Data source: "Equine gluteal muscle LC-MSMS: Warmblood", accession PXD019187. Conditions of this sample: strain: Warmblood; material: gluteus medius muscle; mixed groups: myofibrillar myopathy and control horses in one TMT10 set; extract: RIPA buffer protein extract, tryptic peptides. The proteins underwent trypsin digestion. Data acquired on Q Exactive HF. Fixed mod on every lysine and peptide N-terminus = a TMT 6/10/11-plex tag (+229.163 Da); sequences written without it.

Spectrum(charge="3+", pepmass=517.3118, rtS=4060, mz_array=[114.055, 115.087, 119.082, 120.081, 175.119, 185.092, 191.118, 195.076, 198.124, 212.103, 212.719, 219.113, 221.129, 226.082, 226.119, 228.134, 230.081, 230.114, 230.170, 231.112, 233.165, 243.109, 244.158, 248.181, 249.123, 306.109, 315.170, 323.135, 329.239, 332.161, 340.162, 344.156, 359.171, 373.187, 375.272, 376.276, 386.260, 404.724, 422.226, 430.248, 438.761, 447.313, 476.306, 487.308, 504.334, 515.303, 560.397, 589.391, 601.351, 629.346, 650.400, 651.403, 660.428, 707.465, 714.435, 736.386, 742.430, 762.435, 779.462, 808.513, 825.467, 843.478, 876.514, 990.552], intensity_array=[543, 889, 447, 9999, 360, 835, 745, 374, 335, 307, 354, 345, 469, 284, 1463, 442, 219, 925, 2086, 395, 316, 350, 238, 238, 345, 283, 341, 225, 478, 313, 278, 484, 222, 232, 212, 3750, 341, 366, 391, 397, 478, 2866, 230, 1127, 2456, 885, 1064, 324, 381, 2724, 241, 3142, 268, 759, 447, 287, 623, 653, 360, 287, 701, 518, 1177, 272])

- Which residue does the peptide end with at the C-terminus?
  K, that is, lysine.

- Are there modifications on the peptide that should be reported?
  No, none.

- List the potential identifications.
  VGENITFIAK [0.99]

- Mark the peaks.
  {"immonium F": 120.081, "y1": 376.276, "y2": 447.313, "b4": 629.346, "tag ion": 230.170, "a3": 487.308, "y3": 560.397, "b3": 515.303, "y4": 707.465, "b6-H2O": 825.467, "b5": 742.430, "b6": 843.478, "b1": 329.239, "internal TF-CO": 221.129, "a5": 714.435, "internal NI": 228.134, "internal TF-H2O": 231.112, "a4": 601.351, "internal TF": 249.123, "b2": 386.260, "y5": 808.513, "b7": 990.552}

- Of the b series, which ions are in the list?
  b1, b2, b3, b4, b5, b6 and b7.

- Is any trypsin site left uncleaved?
  Missed sites: 0.

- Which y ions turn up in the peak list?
  y1, y2, y3, y4 and y5.